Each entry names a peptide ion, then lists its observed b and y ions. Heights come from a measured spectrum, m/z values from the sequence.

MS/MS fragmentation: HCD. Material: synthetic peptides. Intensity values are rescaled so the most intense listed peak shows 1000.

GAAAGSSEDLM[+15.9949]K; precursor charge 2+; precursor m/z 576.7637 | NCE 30
[129.066, 265] [b2]
[147.113, 67] [y1]
[200.103, 876] [b3]
[271.140, 207] [b4]
[294.148, 115] [y2]
[328.162, 72] [b5]
[407.232, 79] [y3]
[413.187, 28] [y7^2]
[415.194, 27] [b6]
[441.697, 21] [y8^2]
[477.216, 78] [y9^2]
[512.734, 75] [y10^2]
[522.259, 85] [y4]
[651.302, 75] [y5]
[738.334, 254] [y6]
[825.366, 256] [y7]
[882.387, 1000] [y8]
[953.424, 371] [y9]
[1024.462, 78] [y10]

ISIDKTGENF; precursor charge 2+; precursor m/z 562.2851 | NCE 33
[166.086, 377] [y1]
[201.123, 960] [b2]
[280.129, 170] [y2]
[314.207, 11] [b3]
[429.234, 82] [b4]
[462.227, 31] [y8^2]
[466.193, 11] [y4]
[557.329, 46] [b5]
[567.241, 150] [y5]
[658.377, 73] [b6]
[695.336, 281] [y6]
[715.398, 19] [b7]
[810.363, 737] [y7]
[844.441, 92] [b8]
[923.447, 739] [y8]
[958.484, 81] [b9]
[1010.479, 1000] [y9]

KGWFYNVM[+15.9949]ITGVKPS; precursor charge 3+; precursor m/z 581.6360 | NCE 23
[106.050, 124] [y1]
[203.103, 389] [y2]
[294.671, 203] [y6^2]
[331.198, 163] [y3]
[351.213, 59] [y7^2]
[398.692, 161] [b6^2]
[424.731, 281] [y8^2]
[430.266, 64] [y4]
[448.227, 282] [b7^2]
[474.265, 152] [y9^2]
[487.287, 554] [y5]
[519.271, 90] [b4]
[521.744, 770] [b8^2]
[578.286, 174] [b9^2]
[588.335, 1000] [y6]
[628.810, 394] [b10^2]
[657.321, 66] [b11^2]
[701.419, 492] [y7]
[779.392, 103] [y13^2]
[796.378, 273] [b6]
[848.455, 173] [y8]
[895.446, 498] [b7]
[1042.481, 372] [b8]
[1155.566, 93] [b9]

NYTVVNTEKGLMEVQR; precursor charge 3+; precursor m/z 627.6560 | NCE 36
[175.119, 321] [y1]
[278.114, 314] [b2]
[379.161, 72] [b3]
[402.246, 223] [y3]
[480.768, 86] [y8^2]
[531.289, 213] [y4]
[595.814, 81] [y10^2]
[652.835, 303] [y11^2]
[662.329, 487] [y5]
[702.369, 307] [y12^2]
[751.903, 92] [y13^2]
[775.413, 109] [y6]
[802.427, 215] [y14^2]
[832.435, 1000] [y7]
[960.530, 510] [y8]
[1089.572, 124] [y9]
[1190.620, 122] [y10]

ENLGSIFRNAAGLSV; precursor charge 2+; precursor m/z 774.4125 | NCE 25
[118.086, 35] [y1]
[205.118, 1000] [y2]
[244.093, 357] [b2]
[318.202, 109] [y3]
[357.177, 106] [b3]
[375.224, 172] [y4]
[414.198, 46] [b4]
[446.261, 138] [y5]
[501.230, 74] [b5]
[516.267, 12] [b9^2]
[517.298, 27] [y6]
[551.786, 81] [b10^2]
[587.304, 117] [b11^2]
[614.314, 63] [b6]
[615.815, 754] [b12^2]
[631.341, 41] [y7]
[652.870, 67] [y13^2]
[672.357, 570] [b13^2]
[715.873, 390] [b14^2]
[761.383, 23] [b7]
[787.442, 137] [y8]
[917.484, 87] [b8]
[934.510, 302] [y9]
[1031.527, 51] [b9]
[1047.595, 117] [y10]
[1102.564, 212] [b10]
[1134.627, 113] [y11]
[1173.601, 445] [b11]
[1191.648, 292] [y12]
[1230.623, 354] [b12]
[1304.732, 71] [y13]
[1343.707, 348] [b13]
[1430.739, 12] [b14]

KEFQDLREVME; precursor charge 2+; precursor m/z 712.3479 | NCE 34
[148.060, 270] [y1]
[258.145, 209] [b2]
[279.101, 270] [y2]
[378.169, 12] [y3]
[405.213, 120] [b3]
[459.246, 56] [b7^2]
[523.767, 284] [b8^2]
[533.272, 28] [b4]
[573.301, 224] [b9^2]
[638.821, 122] [b10^2]
[648.299, 157] [b5]
[648.300, 157] [y10^2]
[663.313, 141] [y5]
[761.383, 58] [b6]
[776.397, 1000] [y6]
[891.424, 398] [y7]
[917.484, 31] [b7]
[1019.483, 388] [y8]
[1046.526, 78] [b8]
[1145.595, 89] [b9]
[1166.551, 995] [y9]
[1276.635, 16] [b10]
[1295.594, 553] [y10]

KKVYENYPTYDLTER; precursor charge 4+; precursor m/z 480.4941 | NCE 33
[129.102, 451] [b2^2]
[175.119, 479] [y1]
[203.108, 62] [y3^2]
[257.197, 37] [b2]
[259.650, 46] [y4^2]
[304.162, 276] [y2]
[317.164, 7] [y5^2]
[324.689, 5] [b5^2]
[356.266, 50] [b3]
[375.198, 9] [b9^3]
[381.711, 38] [b6^2]
[398.695, 12] [y6^2]
[405.209, 1000] [y3]
[463.243, 143] [b7^2]
[511.769, 49] [b8^2]
[518.293, 507] [y4]
[562.293, 87] [b9^2]
[633.320, 439] [y5]
[643.824, 9] [b10^2]
[648.372, 44] [b5]
[762.414, 57] [b6]
[796.384, 111] [y6]
[897.431, 25] [y7]
[925.478, 118] [b7]
[1123.578, 13] [b9]